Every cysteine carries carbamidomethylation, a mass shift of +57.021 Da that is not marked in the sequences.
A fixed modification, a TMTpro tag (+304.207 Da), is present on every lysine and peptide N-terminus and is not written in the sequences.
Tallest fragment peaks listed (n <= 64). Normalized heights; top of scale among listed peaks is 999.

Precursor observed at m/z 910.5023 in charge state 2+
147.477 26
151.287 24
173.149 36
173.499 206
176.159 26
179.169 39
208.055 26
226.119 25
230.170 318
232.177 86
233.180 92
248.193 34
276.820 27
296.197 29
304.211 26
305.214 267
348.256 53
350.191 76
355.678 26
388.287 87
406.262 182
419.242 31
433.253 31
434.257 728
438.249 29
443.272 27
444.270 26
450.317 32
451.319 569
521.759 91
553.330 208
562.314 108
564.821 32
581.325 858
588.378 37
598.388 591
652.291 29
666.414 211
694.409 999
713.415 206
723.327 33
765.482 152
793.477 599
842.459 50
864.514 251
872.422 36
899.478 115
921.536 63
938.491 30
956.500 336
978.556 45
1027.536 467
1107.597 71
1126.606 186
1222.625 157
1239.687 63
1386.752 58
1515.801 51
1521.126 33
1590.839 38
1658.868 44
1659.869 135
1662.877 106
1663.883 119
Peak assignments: 451.319: y1, 598.388: y2, 713.415: y3, 842.459: y4, 899.478: y5, 956.500: y6, 1027.536: y7, 1126.606: y8, 1239.687: y9, 1386.752: y10, 434.257: b1, 581.325: b2, 694.409: b3, 793.477: b4, 864.514: b5, 921.536: b6, 978.556: b7, 1107.597: b8, 1222.625: b9, 938.491: y6-H2O, 406.262: a1, 553.330: a2, 666.414: a3, 765.482: a4, 305.214: intact tag
Suggested sequence: EFLVAGGEDFK [0.90]
Calculated monoisotopic mass: 1819.0013 Da
Mass error: -6.2 ppm
Intensity explained: 76%
Cleavages seen: 10 of 10
Protein: Serine-threonine kinase receptor-associated protein (Strap, Q5XIG8)
Protein's organism: Rattus norvegicus
Observed mass: 1818.990 Da
Order taken from the database: none

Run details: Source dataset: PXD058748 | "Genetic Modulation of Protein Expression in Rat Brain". The sample material stems from Rattus norvegicus. Experimental condition: material: whole brain. Proteins were cut into peptides with trypsin. MS instrument: Orbitrap Fusion | fragmentation: HCD.